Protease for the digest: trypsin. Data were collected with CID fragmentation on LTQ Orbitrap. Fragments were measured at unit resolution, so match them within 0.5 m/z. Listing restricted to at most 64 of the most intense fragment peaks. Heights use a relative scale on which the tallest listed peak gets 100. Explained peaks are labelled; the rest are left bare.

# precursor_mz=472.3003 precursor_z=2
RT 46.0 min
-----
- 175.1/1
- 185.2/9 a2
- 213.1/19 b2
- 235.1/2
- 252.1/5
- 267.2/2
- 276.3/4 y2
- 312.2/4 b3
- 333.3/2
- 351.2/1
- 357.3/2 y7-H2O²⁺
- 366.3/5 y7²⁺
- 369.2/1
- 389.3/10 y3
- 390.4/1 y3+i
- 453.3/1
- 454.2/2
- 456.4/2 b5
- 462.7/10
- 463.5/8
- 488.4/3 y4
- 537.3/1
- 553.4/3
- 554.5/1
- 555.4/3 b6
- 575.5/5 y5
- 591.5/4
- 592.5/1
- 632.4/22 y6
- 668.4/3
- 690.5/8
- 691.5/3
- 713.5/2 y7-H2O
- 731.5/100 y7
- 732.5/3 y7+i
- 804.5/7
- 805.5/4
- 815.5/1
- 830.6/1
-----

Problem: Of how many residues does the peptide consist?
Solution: Residue count: 9.

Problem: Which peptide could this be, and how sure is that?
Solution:
#1 IVVGSVLTR (99%)

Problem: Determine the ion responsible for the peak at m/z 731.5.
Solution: Ion y7 is the peak at m/z 731.5: the last 7 residues (VGSVLTR), charge 1+.

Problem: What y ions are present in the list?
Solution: y2, y3, y4, y5, y6 and y7.